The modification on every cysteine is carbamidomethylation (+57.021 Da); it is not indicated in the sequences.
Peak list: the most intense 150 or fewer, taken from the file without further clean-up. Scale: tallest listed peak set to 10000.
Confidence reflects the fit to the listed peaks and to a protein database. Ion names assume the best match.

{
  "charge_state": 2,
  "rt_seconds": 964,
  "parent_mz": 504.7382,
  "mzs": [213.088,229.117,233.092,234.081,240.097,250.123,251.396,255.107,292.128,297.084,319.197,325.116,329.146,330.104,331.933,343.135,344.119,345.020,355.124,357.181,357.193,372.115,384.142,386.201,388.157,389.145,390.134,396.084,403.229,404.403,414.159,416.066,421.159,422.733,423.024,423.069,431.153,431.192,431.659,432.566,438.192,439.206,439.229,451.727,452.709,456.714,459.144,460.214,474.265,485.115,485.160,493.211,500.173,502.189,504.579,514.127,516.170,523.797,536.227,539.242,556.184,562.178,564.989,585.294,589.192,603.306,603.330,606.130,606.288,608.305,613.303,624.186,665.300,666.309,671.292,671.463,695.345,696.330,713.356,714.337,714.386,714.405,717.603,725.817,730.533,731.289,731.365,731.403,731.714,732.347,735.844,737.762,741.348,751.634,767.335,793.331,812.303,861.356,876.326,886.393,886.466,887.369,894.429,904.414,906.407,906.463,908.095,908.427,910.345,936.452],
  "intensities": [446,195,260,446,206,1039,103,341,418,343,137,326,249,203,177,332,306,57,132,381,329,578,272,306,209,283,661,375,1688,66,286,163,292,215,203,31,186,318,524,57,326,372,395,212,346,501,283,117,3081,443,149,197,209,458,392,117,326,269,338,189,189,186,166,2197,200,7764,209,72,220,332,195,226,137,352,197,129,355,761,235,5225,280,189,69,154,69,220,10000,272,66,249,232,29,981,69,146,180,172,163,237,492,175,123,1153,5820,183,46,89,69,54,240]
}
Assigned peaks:
229.117: LD internal
292.128: YQ internal
329.146: QEA internal
357.181: y6-H2O++
386.201: y3-NH3
388.157: b3-H2O
389.145: b3-NH3
403.229: y3
439.206: y7-NH3++
474.265: y4
585.294: y5-H2O
603.306: y5
713.356: y6-H2O
714.337: y6-NH3
731.365: y6
894.429: y7
Possible peptides:
1. NYQEALDR - 99%
Elemental formula: C42H65N13O16
Source protein: Transducin-like enhancer protein 6 (TLE6, A0AAA9ST08)
Stretches of unproven order: L6-R8

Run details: The analysed material came from Bos taurus. For digestion, trypsin was used. Tandem mass spectra were obtained on timsTOF.